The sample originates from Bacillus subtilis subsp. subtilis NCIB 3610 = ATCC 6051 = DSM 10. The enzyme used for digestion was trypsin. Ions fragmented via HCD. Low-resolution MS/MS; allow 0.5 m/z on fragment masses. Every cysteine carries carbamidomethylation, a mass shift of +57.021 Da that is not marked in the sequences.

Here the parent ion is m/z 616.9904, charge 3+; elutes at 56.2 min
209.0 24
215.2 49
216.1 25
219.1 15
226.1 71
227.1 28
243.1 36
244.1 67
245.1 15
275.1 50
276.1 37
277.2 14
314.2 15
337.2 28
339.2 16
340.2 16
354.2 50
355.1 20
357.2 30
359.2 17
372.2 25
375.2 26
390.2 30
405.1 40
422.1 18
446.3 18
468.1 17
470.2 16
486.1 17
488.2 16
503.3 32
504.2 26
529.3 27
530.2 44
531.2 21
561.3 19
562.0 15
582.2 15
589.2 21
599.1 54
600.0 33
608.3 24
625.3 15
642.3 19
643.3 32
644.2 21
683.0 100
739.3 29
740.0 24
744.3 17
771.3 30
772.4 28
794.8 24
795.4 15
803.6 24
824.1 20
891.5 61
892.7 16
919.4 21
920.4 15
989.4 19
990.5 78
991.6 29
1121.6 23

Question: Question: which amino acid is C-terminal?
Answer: Lysine [K].

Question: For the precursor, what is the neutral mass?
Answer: 1847.949 Da, from (m/z − 1.00728) × 3.

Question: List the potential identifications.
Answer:
1. ENQLDQMVFQLIDKK: confident, 99%

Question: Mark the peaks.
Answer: {"b2": 244.1, "y2": 275.1, "y3-H2O or b3": 372.2, "y3": 390.2, "y7 2+": 446.3, "b4-NH3": 468.1, "y4": 503.3, "y9 2+": 561.3, "b5-H2O": 582.2, "b10-H2O 2+": 608.3, "y10 2+": 625.3, "y11 2+": 683.0, "y12 2+": 739.3, "y6": 744.3, "y13 2+": 803.6, "y7": 891.5, "y7 isotope": 892.7, "y8": 990.5, "y8 isotope": 991.6, "y9": 1121.6}

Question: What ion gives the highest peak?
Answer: Ion: y11 2+. m/z: 683.0. Corresponds to the last 11 residues (DQMVFQLIDKK), charge 2+.

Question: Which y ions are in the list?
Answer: y2, y3, y4, y6, y7, y8, y9, y10, y11, y12 and y13.

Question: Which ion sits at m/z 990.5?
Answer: m/z 990.5 corresponds to y8, i.e. the last 8 residues (VFQLIDKK), charge 1+.